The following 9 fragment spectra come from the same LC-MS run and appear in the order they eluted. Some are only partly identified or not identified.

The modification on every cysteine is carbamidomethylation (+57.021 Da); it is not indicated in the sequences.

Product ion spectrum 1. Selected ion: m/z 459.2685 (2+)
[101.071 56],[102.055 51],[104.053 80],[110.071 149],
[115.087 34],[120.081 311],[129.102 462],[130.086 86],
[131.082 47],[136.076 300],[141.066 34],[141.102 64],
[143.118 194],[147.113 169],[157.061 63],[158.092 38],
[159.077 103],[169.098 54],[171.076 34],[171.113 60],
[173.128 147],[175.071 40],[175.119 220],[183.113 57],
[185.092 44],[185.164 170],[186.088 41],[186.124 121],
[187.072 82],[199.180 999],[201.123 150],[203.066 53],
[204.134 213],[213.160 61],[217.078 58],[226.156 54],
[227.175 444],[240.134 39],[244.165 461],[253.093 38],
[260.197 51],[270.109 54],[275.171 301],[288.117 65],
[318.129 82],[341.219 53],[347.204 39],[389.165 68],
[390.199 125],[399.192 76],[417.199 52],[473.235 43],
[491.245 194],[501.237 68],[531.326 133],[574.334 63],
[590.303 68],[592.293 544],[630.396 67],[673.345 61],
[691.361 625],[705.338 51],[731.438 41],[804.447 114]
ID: LLVTTDAGK
Est. probability: 0.99
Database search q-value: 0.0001
Assignments: y1-H2O at 129.102, y1-NH3 at 130.086, y1 at 147.113, internal DA-CO at 159.077, internal VT-CO at 173.128, internal VT-H2O at 183.113, internal LV-CO at 185.164, y2-H2O at 186.124, internal DA at 187.072, a2 at 199.180, internal VT at 201.123, y2 at 204.134, internal LV at 213.160, b2 at 227.175, internal TDA-H2O at 270.109, y3 at 275.171, internal TDA at 288.117, internal TTD at 318.129, internal TTDA at 389.165, y4 at 390.199, internal VTTD at 417.199, y5-H2O at 473.235, y5 at 491.245, y6 at 592.293, y7-H2O at 673.345, y7 at 691.361, y8 at 804.447

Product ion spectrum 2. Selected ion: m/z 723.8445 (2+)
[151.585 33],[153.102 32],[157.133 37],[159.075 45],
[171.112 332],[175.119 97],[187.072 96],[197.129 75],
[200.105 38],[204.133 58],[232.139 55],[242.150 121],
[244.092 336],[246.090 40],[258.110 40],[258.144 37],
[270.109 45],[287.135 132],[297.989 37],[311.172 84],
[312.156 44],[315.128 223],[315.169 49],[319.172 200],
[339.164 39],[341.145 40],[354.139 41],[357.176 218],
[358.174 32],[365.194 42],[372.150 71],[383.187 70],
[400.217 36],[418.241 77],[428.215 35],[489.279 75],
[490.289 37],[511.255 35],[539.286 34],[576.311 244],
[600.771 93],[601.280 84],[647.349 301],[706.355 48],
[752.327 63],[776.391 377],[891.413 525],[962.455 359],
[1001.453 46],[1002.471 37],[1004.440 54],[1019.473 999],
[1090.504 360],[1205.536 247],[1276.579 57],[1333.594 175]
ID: IGADAGADEASAVSGR
Est. probability: 0.99
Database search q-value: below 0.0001
Assignments: b2-H2O at 153.102, internal AS at 159.075, b2 at 171.112, y1 at 175.119, internal AD at 187.072, y2 at 232.139, b3 at 242.150, internal GAD at 244.092, internal ADA at 258.110, internal SAV at 258.144, internal GADA at 315.128, y3 at 319.172, b4-H2O at 339.164, b4 at 357.176, a5 at 400.217, y4 at 418.241, b5 at 428.215, y5 at 489.279, y6 at 576.311, y7 at 647.349, y8 at 776.391, y9 at 891.413, y10 at 962.455, y11-H2O at 1001.453, y11 at 1019.473, y12 at 1090.504, y13 at 1205.536, y14 at 1276.579, y15 at 1333.594

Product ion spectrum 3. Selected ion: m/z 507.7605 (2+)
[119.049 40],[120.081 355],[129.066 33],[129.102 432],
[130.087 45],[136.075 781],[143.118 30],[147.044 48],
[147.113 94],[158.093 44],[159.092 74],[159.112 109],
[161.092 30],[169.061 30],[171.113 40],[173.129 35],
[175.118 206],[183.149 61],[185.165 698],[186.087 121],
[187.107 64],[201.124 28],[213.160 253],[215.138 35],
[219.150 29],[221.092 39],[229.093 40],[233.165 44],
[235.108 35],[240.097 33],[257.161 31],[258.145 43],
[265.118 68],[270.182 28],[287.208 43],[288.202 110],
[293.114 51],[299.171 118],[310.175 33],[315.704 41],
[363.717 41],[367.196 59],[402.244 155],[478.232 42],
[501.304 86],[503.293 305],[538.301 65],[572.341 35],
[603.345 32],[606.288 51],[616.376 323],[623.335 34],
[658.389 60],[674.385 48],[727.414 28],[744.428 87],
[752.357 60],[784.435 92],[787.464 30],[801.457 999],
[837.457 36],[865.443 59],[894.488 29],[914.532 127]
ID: YEVAYELK
Est. probability: 0.90
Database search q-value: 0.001
Assignments: y1-H2O at 129.102, y1-NH3 at 130.087, Y immonium at 136.075, y1 at 147.113, a2 at 265.118, b2 at 293.114, y5 at 623.335
Probable second peptide in the scan: VLGQLTGAVR, charge 2, m/z 507.31; its peaks: y1 at 175.118, b2 at 213.160, b3 at 270.182, y4 at 402.244, y5 at 503.293, y6 at 616.376, y8 at 801.457

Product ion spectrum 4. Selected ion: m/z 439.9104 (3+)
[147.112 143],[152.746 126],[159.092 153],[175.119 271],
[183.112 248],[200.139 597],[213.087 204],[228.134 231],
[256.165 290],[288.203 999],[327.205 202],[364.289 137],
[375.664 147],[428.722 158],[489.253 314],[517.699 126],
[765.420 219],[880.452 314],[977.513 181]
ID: NLIPDYAKDIR
Est. probability: 0.99
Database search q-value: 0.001
Assignments: y1 at 175.119, a2 at 200.139, internal PD at 213.087, b2 at 228.134, y2 at 288.203, y8++ at 489.253, y6 at 765.420, y7 at 880.452, y8 at 977.513

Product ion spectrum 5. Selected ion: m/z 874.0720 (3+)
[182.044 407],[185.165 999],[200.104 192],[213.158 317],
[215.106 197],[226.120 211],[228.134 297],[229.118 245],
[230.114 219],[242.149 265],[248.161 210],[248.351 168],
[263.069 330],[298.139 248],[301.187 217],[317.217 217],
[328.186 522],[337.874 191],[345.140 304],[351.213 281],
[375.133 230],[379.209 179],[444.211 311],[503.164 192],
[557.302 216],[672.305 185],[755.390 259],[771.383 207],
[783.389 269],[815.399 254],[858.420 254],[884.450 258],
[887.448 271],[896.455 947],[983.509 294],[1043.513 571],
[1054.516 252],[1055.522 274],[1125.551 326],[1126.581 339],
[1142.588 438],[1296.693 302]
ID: DM(ox)AETMYEAPGIGLAATQVDVHER
Est. probability: 0.55
Assignments: b2 at 263.069, y8 at 983.509, y9 at 1054.516, y9 13C at 1055.522, y10 at 1125.551

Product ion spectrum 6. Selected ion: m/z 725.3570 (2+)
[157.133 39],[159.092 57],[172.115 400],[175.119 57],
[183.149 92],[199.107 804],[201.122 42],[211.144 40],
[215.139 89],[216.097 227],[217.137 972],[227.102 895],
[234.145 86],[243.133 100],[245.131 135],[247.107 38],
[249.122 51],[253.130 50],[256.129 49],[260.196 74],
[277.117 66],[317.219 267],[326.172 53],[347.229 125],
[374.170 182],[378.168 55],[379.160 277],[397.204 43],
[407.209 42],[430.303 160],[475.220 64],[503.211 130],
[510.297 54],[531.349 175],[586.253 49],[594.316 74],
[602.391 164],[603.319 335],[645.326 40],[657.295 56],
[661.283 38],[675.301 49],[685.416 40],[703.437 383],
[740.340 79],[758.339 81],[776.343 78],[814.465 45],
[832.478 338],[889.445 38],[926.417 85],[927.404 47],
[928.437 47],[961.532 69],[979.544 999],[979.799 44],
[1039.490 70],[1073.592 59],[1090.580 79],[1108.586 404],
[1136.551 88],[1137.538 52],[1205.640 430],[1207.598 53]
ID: LEAPLDAFADTMR
Est. probability: 0.90
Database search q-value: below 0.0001
Assignments: y1 at 175.119, a2 at 215.139, b2 at 243.133, y3 at 407.209, y6 at 740.340, y8 at 926.417, y9 at 1039.490, y10 at 1136.551, y11 at 1207.598
Probable second peptide in the scan: MLPEFETATLGLK, charge 2, m/z 725.39; its peaks: b2 at 245.131, y2 at 260.196, y3 at 317.219, y4 at 430.303, y5 at 531.349, y6 at 602.391, y7 at 703.437, y8 at 832.478, y9 at 979.544, y10 at 1108.586, y11 at 1205.640

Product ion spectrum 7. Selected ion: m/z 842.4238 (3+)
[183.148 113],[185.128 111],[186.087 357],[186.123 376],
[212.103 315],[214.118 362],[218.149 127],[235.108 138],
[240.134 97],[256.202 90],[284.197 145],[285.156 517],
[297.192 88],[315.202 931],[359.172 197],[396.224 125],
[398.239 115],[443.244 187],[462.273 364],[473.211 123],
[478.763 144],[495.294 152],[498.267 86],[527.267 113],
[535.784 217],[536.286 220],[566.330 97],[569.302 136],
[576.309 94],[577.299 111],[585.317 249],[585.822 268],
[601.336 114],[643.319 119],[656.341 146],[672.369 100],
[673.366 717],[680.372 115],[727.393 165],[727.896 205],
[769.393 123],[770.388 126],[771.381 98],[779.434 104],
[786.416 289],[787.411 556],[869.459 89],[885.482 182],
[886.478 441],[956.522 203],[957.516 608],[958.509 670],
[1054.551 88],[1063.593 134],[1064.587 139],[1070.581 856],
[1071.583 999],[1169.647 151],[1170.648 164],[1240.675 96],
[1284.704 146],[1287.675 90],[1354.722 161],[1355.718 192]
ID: TIAVQPELDIAPGFDSFSTPTYR
Est. probability: 0.60
Assignments: b5-H2O at 495.294, y4 at 536.286, y14-NH3++ at 771.381, b13-H2O at 1287.675
Probable second peptide in the scan: DFKPIANVANVANVIAVNPNFPAK, charge 3, m/z 841.80; its peaks: y2 at 218.149, y3 at 315.202, y4 at 462.273, b5 at 601.336, b6 at 672.369, y6 at 673.366, b7 at 786.416, y7 at 787.411, b8 at 885.482, y8 at 886.478, b9 at 956.522, y9 at 957.516, b12 at 1240.675

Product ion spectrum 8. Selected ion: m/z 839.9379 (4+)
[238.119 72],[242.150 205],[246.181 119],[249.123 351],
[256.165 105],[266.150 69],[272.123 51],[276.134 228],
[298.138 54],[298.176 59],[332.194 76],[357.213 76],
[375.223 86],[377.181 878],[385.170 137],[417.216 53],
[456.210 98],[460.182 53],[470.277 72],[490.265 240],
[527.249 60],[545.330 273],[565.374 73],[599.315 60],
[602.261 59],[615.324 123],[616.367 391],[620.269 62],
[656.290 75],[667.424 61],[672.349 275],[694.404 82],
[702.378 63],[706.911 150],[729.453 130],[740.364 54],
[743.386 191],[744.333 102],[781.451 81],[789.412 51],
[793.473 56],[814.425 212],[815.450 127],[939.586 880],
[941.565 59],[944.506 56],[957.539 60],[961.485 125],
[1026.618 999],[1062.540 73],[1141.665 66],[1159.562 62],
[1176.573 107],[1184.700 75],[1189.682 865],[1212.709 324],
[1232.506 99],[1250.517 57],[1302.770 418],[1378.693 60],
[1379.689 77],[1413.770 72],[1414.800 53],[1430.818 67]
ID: ALAAAIRPIYTAPSAEAAEAELNTFAAGPWGQK
Est. probability: 0.90
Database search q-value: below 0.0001
Assignments: b3 at 256.165, y3 at 332.194, y5 at 615.324, b7 at 667.424, y6 at 672.349, y7 at 743.386, y8 at 814.425, y9 at 961.485, y10 at 1062.540, b11 at 1141.665, y11-NH3 at 1159.562, y11 at 1176.573, b12 at 1212.709
Probable second peptide in the scan: TFQLYSPLIAGIEVK, charge 2, m/z 839.98; its peaks: y2 at 246.181, b2 at 249.123, y3 at 375.223, b3 at 377.181, b4 at 490.265, y5 at 545.330, y6 at 616.367, y7 at 729.453, b6 at 740.364, y9 at 939.586, y10 at 1026.618, y11 at 1189.682, y12 at 1302.770, y13 at 1430.818

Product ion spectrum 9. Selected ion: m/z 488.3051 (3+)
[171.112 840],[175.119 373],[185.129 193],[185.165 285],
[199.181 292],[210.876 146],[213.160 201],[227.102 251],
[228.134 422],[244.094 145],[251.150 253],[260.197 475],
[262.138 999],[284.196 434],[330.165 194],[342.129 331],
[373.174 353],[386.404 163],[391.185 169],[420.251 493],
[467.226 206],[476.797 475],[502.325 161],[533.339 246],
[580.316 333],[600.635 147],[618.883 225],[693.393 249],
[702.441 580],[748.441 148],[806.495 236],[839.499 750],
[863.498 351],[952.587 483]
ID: GGIAVILHSLEILK
Est. probability: 0.99
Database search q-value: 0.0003
Assignments: b3 at 228.134, y2 at 260.197, internal IAV at 284.196, internal SLE at 330.165, y7++ at 420.251, internal HSLE at 467.226, y8++ at 476.797, y4 at 502.325, y9++ at 533.339, y6 at 702.441, y7 at 839.499, y8 at 952.587

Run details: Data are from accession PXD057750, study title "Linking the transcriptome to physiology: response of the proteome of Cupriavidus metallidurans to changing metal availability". This sample is of Cupriavidus metallidurans CH34 origin. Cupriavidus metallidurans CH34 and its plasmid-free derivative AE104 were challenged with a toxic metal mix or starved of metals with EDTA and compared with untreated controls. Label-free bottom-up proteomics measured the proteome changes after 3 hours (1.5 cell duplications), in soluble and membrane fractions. Digestion enzyme: trypsin. Tandem mass spectra were obtained on Orbitrap Exploris 480 by means of HCD fragmentation.